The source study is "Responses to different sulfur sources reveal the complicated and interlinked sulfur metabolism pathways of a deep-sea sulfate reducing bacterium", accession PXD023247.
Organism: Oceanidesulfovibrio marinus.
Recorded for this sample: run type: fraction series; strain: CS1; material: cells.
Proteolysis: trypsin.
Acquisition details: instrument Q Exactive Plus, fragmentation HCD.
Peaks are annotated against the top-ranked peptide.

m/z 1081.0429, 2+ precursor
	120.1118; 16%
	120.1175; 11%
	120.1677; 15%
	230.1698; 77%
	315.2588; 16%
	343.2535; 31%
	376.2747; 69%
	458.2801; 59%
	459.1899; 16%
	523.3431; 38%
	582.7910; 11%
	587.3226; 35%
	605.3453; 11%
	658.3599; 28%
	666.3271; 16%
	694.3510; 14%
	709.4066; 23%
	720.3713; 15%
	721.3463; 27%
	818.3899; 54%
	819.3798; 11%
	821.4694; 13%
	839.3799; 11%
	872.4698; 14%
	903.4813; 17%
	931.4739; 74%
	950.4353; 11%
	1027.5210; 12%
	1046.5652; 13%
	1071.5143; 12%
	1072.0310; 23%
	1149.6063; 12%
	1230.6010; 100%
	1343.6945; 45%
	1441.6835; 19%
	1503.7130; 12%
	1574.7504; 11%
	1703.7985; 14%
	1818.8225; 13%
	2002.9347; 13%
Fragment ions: 376.2747 = y1 +K(+229.16) | 523.3431 = y2 +F | 709.4066 = y4 +GE | 872.4698 = y5 +Y | 1230.6010 = y8 +PTC(+57.02) | 1343.6945 = y9 +L | 1503.7130 = y10 +C(+57.02) | 1574.7504 = y11 +A | 1703.7985 = y12 +E | 1818.8225 = y13 +D | 343.2535 = b1 +(+229.16)-I | 458.2801 = b2 +D | 587.3226 = b3 +E | 658.3599 = b4 +A | 818.3899 = b5 +C(+57.02) | 931.4739 = b6 +L | 315.2588 = a1 | 903.4813 = a6 | 1072.0310 = prec-H2O++ | 230.1698 = cleaved tag
Plausible peptides:
1. (+229.16)-IDEAC(+57.02)LPTC(+57.02)YGEFK(+229.16): almost certain
Error: +3.5 ppm
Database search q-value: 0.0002
Source protein: Riboflavin biosynthesis protein RibBA (ribBA, A0A6M4X8P4)
Protein positions: 210-223
Neutral mass: 2160.071 Da
Stretches of unproven order: P7-C9, G11-E12